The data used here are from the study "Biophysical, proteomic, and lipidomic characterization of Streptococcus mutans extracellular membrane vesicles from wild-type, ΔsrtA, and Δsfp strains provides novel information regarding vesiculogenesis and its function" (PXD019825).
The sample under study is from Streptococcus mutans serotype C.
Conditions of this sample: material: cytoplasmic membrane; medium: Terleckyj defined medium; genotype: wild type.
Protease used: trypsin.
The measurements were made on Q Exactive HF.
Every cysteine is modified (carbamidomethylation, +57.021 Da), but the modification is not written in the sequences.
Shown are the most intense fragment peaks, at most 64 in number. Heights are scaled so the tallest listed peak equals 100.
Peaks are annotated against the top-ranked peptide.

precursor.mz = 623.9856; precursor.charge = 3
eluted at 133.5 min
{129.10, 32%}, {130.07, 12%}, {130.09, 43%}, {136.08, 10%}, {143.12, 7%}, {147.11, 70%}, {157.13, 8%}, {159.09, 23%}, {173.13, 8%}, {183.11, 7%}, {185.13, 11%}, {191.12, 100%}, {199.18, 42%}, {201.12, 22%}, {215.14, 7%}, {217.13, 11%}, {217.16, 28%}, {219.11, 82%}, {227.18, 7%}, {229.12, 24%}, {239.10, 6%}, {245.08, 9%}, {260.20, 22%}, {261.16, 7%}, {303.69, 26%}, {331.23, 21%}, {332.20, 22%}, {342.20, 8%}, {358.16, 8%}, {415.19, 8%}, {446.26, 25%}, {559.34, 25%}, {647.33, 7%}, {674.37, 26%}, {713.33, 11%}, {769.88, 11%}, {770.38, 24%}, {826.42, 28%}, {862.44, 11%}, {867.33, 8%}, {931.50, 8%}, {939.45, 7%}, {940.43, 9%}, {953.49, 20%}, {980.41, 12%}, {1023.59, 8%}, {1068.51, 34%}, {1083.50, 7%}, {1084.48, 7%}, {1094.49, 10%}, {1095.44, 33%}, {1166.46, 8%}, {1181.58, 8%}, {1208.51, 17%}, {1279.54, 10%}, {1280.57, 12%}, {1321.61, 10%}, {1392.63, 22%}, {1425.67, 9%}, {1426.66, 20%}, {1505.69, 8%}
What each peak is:
  147.11 y_1 +K
  260.20 y_2 +L
  331.23 y_3 +A
  446.26 y_4 +D
  559.34 y_5 +I
  674.37 y_6 +D
  931.50 y_9 +SGL
  1068.51 y_10 +D[Cation:Na]
  1425.67 y_13 +DEI
  713.33 y_13^2
  769.88 y_14^2 +L
  826.42 y_15^2 +L
  219.11 b_2 +FA
  332.20 b_3 +L
  939.45 b_8
  1083.50 b_10 +SG
  129.10 y_1-H2O
  130.09 y_1-NH3
  191.12 a_2
  157.13 int. AL-CO
  185.13 int. AL
  199.18 int. LL-CO
  201.12 int. LD-CO
  227.18 int. LL
  229.12 int. LD
  245.08 int. DE
  342.20 int. LLD
  358.16 int. LDE
Assignment: FALLDEIDSGLDIDALK with a sodium ion in place of a proton (+21.982 Da); the site is not settled, 90%
Protein: Fe-S cluster assembly ATPase SufC (sufC, A0AAX1K0V3)